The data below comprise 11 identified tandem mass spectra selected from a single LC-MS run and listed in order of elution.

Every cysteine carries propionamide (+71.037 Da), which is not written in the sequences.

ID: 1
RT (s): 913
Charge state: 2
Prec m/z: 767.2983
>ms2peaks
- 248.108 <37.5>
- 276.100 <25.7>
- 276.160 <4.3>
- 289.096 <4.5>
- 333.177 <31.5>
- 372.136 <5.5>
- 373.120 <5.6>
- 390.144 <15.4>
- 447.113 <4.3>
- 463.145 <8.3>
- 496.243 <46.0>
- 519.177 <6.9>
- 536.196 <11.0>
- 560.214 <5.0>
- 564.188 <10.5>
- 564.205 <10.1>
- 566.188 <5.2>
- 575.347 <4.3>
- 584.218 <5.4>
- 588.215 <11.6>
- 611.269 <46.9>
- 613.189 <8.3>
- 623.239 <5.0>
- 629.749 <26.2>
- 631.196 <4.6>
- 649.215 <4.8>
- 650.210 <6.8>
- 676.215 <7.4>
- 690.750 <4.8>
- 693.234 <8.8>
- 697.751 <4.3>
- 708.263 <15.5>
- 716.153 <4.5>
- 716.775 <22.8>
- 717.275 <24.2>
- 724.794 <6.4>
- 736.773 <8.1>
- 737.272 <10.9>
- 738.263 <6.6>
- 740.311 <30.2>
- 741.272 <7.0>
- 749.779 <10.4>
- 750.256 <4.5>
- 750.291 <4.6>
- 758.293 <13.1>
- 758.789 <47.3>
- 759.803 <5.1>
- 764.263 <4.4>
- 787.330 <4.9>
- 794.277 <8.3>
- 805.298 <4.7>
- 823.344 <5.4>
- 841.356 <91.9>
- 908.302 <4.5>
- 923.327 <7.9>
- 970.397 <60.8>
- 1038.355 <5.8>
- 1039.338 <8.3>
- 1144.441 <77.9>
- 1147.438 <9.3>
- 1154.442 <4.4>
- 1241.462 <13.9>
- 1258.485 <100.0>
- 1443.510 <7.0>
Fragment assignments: 276.160 y2+ +EK; 333.177 y3+ +G; 496.243 y4+ +Y; 611.269 y5+ +D; 740.311 y6+ +E; 841.356 y7+ +T; 970.397 y8+ +E; 1144.441 y9+ +C; 1258.485 y10+ +N; 629.749 y10++; 716.775 y11++ +C; 276.100 b2+ +TC; 390.144 b3+ +N; 564.188 b4+ +C; 693.234 b5+ +E; 794.277 b6+ +T; 923.327 b7+ +E; 1038.355 b8+ +D; 823.344 y7-H2O+; 564.205 y9-NH3++; 1241.462 y10-NH3+; 708.263 y11-NH3++; 372.136 b3-H2O+; 373.120 b3-NH3+; 676.215 b5-NH3+; 248.108 a2+; 536.196 a4+; 758.293 precursor-H2O++; 758.789 precursor-NH3++; 289.096 internal-CN; 463.145 internal-CNC; 717.275 y11++ isotope
Proposed peptide: TCNCETEDYGEK (very strong)
Matched intensity: 81%
Neutral mass: 1532.582 Da

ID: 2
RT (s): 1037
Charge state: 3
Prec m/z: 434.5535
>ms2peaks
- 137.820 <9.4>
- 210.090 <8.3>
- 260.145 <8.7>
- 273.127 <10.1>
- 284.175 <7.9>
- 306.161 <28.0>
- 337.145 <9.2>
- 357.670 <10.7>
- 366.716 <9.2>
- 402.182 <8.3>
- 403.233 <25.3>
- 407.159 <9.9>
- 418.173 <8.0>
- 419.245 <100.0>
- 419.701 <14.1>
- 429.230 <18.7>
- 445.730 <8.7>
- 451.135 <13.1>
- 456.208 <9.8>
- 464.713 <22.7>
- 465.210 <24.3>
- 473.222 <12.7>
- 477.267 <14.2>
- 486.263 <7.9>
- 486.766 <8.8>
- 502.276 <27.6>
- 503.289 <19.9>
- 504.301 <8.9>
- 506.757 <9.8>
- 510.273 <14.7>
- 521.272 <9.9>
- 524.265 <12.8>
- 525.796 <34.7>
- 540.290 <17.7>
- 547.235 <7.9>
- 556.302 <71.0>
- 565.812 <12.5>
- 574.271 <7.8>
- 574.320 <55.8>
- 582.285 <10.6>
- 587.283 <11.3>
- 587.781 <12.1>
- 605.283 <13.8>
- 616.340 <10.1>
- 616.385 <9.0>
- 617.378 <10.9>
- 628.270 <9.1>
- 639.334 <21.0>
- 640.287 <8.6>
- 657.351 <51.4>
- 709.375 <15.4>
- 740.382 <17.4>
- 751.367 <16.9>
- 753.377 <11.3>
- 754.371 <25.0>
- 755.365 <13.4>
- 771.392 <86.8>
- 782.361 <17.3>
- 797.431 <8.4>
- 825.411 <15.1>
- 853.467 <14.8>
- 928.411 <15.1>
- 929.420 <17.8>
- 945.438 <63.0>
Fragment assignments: 306.161 y2+ +MR; 419.245 y3+ +L; 556.302 y4+ +H; 657.351 y5+ +T; 771.392 y6+ +N; 945.438 y7+ +C; 473.222 y7++; 587.283 y9++ +DL; 639.334 y5-H2O+; 753.377 y6-H2O+; 754.371 y6-NH3+; 928.411 y7-NH3+; 464.713 y7-NH3++; 628.270 b5-NH3+; 402.182 internal-LCN; 587.781 y9++ isotope; 929.420 y7-NH3+ isotope
Proposed peptide: KDLCNTHLMR (very strong)
Matched intensity: 46%
Neutral mass: 1300.639 Da

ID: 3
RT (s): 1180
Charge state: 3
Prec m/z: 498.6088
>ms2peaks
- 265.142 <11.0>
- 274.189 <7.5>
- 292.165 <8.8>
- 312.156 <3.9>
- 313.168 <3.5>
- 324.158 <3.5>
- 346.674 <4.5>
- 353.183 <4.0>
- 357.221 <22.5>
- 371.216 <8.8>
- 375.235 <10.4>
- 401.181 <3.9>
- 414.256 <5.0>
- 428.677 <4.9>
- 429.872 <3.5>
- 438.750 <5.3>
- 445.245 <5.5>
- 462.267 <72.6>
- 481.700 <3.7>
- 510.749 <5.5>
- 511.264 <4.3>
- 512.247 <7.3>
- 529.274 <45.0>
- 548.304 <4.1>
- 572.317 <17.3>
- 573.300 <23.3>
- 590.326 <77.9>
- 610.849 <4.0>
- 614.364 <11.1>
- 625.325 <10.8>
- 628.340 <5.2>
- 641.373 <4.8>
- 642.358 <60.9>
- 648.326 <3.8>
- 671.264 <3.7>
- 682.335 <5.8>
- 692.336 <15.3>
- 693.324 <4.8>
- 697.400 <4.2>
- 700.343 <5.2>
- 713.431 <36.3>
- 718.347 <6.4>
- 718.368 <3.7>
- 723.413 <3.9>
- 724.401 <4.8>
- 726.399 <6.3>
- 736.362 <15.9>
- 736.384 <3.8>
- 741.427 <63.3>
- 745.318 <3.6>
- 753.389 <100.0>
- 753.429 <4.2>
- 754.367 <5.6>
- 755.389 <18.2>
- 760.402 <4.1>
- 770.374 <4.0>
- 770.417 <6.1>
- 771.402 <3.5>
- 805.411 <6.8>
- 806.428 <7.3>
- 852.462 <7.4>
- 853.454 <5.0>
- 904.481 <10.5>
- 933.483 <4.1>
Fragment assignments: 274.189 y2+ +VR; 375.235 y3+ +T; 462.267 y4+ +S; 590.326 y5+ +Q; 753.389 y6+ +Y; 852.462 y7+ +V; 529.274 b4+; 265.142 b4++; 642.358 b5+ +L; 741.427 b6+ +V; 371.216 b6++; 904.481 b7+ +Y; 357.221 y3-H2O+; 445.245 y4-NH3+; 572.317 y5-H2O+; 573.300 y5-NH3+; 736.362 y6-NH3+; 511.264 b4-H2O+; 512.247 b4-NH3+; 625.325 b5-NH3+; 313.168 b5-NH3++; 723.413 b6-H2O+; 724.401 b6-NH3+; 614.364 a5+; 713.431 a6+; 401.181 internal-RED
Proposed peptide: KREDLVYQSTVR (very strong)
Matched intensity: 76%
Neutral mass: 1492.805 Da

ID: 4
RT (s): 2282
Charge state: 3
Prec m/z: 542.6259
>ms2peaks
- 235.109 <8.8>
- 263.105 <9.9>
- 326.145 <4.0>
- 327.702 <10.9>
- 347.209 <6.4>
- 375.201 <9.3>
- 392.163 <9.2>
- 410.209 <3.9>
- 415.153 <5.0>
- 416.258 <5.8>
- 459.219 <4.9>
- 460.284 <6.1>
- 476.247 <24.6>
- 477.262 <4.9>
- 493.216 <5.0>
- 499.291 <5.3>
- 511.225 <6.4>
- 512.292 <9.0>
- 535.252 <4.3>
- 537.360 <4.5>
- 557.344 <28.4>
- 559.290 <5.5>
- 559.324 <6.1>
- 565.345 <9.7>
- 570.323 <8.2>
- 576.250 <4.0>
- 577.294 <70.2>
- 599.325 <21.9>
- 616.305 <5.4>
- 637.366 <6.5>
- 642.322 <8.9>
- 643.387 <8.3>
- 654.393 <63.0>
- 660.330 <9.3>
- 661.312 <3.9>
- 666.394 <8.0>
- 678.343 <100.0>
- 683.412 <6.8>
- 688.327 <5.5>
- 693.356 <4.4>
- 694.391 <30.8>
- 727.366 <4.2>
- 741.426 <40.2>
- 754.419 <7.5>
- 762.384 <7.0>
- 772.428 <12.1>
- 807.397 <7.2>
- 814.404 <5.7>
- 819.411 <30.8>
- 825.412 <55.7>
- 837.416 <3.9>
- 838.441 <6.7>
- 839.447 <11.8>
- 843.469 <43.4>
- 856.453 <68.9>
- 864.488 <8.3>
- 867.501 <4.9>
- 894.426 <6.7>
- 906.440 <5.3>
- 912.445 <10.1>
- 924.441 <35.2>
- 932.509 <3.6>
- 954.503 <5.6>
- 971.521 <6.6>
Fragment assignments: 512.292 y4+; 599.325 y5+ +S; 762.384 y6+ +Y; 819.411 y7+ +G; 410.209 y7++; 932.509 y8+ +I; 565.345 b5+; 694.391 b6+ +E; 864.488 b8+ +IG; 678.343 y12-NH3++; 666.394 a6+
Proposed peptide: RPTPLEIGYSSHLR (strong)
Matched intensity: 24%
Neutral mass: 1624.856 Da

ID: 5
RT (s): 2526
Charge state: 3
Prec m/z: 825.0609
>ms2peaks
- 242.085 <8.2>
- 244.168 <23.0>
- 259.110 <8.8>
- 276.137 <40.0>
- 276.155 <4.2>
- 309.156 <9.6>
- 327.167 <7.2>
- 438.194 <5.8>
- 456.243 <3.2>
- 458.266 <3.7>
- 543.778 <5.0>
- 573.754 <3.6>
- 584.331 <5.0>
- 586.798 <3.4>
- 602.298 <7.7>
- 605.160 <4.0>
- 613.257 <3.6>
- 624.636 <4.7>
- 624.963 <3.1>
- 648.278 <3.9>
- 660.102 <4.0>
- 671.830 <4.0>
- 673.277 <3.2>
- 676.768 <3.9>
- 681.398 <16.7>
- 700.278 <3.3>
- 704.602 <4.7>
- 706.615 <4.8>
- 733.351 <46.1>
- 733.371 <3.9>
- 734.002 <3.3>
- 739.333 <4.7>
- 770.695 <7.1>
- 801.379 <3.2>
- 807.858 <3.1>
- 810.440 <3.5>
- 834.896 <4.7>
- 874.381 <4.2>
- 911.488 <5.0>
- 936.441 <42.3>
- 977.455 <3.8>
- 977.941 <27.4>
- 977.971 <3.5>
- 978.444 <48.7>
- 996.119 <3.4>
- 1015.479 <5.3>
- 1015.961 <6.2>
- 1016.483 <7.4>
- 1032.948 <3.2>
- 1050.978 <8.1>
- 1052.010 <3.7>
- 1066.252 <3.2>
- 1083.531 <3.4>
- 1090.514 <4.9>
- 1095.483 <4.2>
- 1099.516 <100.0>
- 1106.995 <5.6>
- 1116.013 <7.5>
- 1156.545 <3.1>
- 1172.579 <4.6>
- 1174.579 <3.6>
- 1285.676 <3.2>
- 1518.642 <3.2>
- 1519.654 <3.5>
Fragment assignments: 244.168 y2+ +PK; 456.243 y4+ +PD; 584.331 y5+ +K; 681.398 y6+ +P; 810.440 y7+ +E; 911.488 y8+ +T; 1172.579 y11+ +SSS; 586.798 y11++; 1285.676 y12+ +I; 936.441 y17++; 1015.479 y19++ +SA; 1050.978 y20++ +A; 1099.516 y21++ +P; 733.351 y21+++; 276.137 b2+ +FQ; 602.298 b6+; 1090.514 y21-H2O++; 259.110 b2-NH3+; 1106.995 b21-NH3++; 327.167 internal-PASA
Proposed peptide: FQPASAPAEDCISSSTEPKPDPK (very strong)
Matched intensity: 57%
Neutral mass: 2472.161 Da

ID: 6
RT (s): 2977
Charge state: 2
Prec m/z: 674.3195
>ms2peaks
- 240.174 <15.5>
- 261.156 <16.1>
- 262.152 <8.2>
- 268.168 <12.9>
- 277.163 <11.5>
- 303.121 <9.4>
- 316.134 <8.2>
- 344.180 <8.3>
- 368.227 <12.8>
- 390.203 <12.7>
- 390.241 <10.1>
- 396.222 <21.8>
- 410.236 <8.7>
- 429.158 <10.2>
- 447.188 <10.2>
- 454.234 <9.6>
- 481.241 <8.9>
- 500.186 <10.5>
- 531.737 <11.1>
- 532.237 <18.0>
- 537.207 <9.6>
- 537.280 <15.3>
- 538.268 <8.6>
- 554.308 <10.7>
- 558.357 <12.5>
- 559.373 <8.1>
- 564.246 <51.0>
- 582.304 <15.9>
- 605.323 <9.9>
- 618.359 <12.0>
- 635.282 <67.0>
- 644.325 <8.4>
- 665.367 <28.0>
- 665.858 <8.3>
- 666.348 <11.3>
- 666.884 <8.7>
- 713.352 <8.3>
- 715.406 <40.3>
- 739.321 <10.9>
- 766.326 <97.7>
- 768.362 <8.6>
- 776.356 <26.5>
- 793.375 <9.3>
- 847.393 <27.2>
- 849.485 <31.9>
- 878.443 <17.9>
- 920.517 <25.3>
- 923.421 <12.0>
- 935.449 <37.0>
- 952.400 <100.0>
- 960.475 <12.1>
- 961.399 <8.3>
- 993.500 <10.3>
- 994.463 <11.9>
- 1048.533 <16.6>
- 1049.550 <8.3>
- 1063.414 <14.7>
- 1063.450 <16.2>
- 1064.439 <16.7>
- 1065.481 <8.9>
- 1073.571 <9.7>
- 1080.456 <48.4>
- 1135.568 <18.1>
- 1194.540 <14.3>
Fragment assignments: 261.156 y2+ +NK; 390.203 y3+ +E; 564.246 y4+ +C; 635.282 y5+ +A; 766.326 y6+ +M; 952.400 y7+ +W; 1080.456 y8+ +Q; 268.168 b3+ +GPI; 396.222 b4+ +Q; 582.304 b5+ +W; 713.352 b6+ +M; 1063.450 y8-NH3+; 531.737 y8-H2O++; 240.174 a3+; 368.227 a4+; 554.308 a5+
Proposed peptide: GPIQWMACENK (very strong)
Matched intensity: 44%
Neutral mass: 1346.624 Da

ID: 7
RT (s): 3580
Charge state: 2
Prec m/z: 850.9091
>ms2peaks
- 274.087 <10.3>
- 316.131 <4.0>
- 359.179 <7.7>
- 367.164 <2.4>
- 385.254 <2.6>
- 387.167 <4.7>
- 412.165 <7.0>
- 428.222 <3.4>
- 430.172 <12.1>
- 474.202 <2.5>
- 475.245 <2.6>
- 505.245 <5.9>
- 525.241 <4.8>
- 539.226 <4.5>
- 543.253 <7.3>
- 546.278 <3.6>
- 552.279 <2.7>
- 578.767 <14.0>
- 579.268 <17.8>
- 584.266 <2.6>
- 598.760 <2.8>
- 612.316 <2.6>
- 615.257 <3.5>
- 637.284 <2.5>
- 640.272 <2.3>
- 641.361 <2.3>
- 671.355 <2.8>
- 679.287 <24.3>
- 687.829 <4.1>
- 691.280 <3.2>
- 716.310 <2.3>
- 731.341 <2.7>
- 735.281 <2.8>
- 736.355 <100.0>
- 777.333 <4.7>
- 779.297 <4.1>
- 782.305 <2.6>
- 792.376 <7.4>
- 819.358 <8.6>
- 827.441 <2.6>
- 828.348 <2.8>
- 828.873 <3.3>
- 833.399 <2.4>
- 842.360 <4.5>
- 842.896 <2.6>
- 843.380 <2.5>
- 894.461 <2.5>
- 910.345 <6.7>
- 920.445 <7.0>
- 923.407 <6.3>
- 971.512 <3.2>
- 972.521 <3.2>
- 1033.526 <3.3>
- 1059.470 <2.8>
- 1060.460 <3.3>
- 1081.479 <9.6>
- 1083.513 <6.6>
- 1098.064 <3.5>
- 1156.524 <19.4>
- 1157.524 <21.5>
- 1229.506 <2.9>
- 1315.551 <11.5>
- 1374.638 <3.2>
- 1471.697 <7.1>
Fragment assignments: 475.245 y3+ +WNR; 546.278 y4+ +A; 833.399 y6+ +CI; 920.445 y7+ +S; 1033.526 y8+ +I; 1374.638 y11+ +PED; 687.829 y11++; 1471.697 y12+ +P; 736.355 y12++
Proposed peptide: TQPPEDISCIAWNR (very strong)
Matched intensity: 29%
Neutral mass: 1699.804 Da

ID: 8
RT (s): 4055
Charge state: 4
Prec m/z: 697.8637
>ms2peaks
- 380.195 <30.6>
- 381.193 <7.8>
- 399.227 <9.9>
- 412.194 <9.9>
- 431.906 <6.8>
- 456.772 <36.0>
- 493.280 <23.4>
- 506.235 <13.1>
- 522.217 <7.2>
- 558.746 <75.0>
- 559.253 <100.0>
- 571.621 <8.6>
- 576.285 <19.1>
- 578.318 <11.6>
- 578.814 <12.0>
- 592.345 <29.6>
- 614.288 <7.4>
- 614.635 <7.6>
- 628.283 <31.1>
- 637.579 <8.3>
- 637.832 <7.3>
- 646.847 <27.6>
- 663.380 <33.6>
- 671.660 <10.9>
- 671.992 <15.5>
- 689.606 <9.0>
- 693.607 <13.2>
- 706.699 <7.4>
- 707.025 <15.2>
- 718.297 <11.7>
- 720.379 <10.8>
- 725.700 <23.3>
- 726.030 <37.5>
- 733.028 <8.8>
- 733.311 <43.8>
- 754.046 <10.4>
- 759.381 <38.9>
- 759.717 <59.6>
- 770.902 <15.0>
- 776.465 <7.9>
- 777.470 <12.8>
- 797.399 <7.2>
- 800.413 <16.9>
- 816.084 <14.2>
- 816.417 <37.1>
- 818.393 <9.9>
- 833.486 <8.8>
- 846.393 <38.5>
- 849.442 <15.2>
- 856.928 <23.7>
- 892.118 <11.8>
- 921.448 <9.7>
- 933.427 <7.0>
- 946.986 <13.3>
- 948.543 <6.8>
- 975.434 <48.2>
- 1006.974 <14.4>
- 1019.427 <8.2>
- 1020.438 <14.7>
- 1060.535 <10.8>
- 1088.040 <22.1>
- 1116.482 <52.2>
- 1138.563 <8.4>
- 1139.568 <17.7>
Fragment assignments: 456.772 y8++; 578.318 y10++ +QD; 646.847 y11++ +H; 720.379 y12++ +F; 770.902 y13++ +T; 856.928 y15++ +GD; 571.621 y15+++; 921.448 y16++ +E; 614.635 y16+++; 1006.974 y18++ +GN; 671.660 y18+++; 733.028 y20+++ +AL; 849.442 y23+++ +HIV; 380.195 b3+ +[Acetyl]-SIH; 493.280 b4+ +I; 592.345 b5+ +V; 663.380 b6+ +A; 776.465 b7+ +L; 833.486 b8+ +G; 637.832 y11-H2O++; 1139.568 y21-H2O++; 693.607 precursor-NH3++++; 671.992 y18+++ isotope
Proposed peptide: [Acetyl]-SIHIVALGNEGDTFHQDNRPSGLIR (very strong)
Matched intensity: 30%
Neutral mass: 2787.426 Da

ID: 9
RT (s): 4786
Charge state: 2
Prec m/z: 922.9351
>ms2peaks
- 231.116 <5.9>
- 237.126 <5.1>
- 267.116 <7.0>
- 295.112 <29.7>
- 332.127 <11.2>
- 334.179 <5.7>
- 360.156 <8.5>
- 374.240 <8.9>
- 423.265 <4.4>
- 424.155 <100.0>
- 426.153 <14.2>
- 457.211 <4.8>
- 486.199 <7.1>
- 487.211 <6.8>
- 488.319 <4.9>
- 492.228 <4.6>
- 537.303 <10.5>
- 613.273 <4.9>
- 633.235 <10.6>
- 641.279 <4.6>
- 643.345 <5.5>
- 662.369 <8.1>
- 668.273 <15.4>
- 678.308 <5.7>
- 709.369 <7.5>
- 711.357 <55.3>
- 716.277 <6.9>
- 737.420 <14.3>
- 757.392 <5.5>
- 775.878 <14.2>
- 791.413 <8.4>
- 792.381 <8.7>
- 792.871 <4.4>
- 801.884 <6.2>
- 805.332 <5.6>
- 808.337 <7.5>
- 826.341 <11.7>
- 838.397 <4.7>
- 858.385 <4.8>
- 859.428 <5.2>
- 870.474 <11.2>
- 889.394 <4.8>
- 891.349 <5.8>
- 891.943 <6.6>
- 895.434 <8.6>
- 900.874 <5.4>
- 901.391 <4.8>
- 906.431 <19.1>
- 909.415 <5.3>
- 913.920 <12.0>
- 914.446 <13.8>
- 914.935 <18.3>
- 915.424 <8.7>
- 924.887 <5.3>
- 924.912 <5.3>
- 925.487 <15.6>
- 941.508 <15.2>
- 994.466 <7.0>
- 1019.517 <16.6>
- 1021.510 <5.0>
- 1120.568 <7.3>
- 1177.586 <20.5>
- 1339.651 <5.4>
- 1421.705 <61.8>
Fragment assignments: 488.319 y4+; 662.369 y5+ +C; 791.413 y6+ +E; 906.431 y7+ +D; 1019.517 y8+ +I; 1120.568 y9+ +T; 1177.586 y10+ +G; 1421.705 y12+ +PF; 711.357 y12++; 775.878 y13++ +E; 295.112 b2+ +M[Oxidation]F; 424.155 b3+ +E; 668.273 b5+ +PF; 826.341 b7+ +GT; 360.156 b3-CH4SO+; 457.211 b4-CH4SO+; 808.337 b7-H2O+; 267.116 a2+; 913.920 precursor-H2O++
Proposed peptide: M[Oxidation]FEPFGTIDECTVLR (very strong)
Matched intensity: 55%
Neutral mass: 1843.856 Da

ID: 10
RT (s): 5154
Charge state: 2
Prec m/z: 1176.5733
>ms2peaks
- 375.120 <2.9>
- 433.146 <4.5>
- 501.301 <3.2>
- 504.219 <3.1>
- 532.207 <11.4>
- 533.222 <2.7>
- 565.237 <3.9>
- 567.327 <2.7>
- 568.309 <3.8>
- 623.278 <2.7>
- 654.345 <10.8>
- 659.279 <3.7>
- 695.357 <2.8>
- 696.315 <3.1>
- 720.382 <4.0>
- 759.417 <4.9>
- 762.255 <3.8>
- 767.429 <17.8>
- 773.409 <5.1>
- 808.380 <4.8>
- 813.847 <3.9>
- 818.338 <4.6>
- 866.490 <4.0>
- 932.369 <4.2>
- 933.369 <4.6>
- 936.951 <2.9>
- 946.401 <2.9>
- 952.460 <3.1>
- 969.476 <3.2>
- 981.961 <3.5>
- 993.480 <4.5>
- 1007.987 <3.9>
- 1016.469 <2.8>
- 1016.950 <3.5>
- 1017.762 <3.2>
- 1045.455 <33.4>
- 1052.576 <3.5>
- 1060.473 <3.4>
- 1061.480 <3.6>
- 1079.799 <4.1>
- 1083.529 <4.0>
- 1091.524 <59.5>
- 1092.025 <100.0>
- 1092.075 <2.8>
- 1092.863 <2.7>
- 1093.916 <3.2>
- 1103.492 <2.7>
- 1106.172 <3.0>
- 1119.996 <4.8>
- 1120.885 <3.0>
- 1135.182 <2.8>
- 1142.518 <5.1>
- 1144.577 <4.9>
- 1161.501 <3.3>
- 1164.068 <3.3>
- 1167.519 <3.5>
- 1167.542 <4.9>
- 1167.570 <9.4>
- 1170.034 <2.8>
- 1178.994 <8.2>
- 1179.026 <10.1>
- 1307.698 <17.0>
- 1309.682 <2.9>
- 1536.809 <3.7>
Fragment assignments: 654.345 y6+; 767.429 y7+ +L; 866.490 y8+ +V; 1307.698 y12+; 1091.524 y20++; 932.369 b9+; 1045.455 b10+ +L; 1142.518 b11+ +P; 759.417 y14-H2O++; 1144.577 precursor-CH4SO++; 1167.570 precursor-H2O++; 933.369 b9+ isotope; 1092.025 y20++ isotope
Proposed peptide: AVPTGDM[Oxidation]EDLPCGLVLSSIGYK (strong)
Matched intensity: 58%
Neutral mass: 2351.132 Da

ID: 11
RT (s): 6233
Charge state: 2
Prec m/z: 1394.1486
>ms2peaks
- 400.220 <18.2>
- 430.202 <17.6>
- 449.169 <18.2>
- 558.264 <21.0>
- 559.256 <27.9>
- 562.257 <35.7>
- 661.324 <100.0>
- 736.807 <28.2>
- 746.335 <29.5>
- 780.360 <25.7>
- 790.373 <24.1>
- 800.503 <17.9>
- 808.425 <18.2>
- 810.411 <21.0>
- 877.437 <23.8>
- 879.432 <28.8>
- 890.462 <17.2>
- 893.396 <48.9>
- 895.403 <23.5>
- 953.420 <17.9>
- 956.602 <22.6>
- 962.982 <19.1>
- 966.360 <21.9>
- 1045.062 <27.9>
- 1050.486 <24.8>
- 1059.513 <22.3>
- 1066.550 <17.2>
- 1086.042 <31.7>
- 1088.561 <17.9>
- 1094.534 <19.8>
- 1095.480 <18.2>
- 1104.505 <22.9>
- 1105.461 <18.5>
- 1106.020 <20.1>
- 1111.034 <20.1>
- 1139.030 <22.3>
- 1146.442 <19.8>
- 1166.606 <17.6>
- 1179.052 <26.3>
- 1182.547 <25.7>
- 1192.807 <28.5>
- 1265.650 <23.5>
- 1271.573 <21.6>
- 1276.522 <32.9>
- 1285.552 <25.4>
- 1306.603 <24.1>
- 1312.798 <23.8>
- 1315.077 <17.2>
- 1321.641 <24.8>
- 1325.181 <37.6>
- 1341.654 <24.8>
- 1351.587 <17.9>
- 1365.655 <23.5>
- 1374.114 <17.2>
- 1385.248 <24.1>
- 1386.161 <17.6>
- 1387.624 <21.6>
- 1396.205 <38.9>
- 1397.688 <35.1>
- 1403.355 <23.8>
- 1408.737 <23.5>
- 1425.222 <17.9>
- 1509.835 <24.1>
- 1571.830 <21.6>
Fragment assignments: 746.335 y5+; 893.396 y6+ +F; 1321.641 y10+; 449.169 b4+; 562.257 b5+ +L; 661.324 b6+ +V; 790.373 b7+ +E; 1050.486 b9+ +M[Oxidation]L; 1104.505 y18-H2O++
Proposed peptide: M[Oxidation]VDSLVEM[Oxidation]LVETSDLSIFCFYSR (strong)
Matched intensity: 21%
Neutral mass: 2786.283 Da

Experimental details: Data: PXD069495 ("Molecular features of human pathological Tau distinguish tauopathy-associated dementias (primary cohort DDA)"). organism=Homo sapiens. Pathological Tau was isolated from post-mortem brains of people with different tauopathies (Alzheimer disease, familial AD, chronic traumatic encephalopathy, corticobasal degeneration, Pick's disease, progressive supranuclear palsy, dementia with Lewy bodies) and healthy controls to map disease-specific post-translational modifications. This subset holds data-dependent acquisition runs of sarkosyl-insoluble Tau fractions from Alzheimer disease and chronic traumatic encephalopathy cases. The proteins underwent trypsin digestion. The experiment used timsTOF Pro as its mass spectrometer.